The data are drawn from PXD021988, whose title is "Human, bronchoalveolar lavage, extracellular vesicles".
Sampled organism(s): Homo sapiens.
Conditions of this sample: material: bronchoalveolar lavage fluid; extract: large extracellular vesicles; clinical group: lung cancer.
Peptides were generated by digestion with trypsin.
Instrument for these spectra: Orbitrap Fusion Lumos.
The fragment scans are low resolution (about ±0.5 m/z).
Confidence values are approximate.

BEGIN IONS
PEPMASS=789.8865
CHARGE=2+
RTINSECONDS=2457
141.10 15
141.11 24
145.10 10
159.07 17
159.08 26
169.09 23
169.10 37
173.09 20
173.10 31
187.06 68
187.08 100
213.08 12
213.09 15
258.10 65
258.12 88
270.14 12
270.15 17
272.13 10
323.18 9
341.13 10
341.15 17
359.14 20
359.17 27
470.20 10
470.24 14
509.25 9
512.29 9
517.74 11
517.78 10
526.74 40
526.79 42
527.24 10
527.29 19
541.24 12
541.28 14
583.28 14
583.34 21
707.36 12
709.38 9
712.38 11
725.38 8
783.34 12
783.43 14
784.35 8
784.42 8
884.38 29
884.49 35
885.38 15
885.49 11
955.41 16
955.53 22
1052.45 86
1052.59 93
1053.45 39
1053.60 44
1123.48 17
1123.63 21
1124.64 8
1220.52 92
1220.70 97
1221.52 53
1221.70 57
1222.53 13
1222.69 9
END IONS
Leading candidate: unknown